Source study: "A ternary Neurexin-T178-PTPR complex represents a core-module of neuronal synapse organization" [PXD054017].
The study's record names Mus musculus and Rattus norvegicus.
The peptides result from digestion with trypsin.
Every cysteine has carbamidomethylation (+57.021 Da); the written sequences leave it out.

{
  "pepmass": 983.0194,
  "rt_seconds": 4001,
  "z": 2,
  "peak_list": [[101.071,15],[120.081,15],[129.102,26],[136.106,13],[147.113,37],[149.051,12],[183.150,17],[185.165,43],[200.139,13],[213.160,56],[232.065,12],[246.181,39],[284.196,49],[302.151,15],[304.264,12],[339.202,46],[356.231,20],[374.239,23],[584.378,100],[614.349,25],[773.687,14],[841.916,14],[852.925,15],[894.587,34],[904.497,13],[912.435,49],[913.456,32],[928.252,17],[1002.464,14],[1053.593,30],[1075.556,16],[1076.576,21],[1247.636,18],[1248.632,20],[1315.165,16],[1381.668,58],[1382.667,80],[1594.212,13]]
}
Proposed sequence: VLAFTSVGDGPLSDPIQVK + a sodium ion in place of a proton (+21.982 Da) (site open), probability 40%
Annotation: 101.071 imm. Q, 120.081 imm. F, 129.102 y1-H2O, 147.113 y1, 185.165 a2, 213.160 b2, 246.181 y2, 284.196 b3, 339.202 internal PIQ, 356.231 y3-H2O, 374.239 y3, 584.378 y5, 912.435 b9, 1053.593 y10, 1247.636 y12, 1248.632 b13-H2O, 1381.668 b14, 1382.667 b14 13C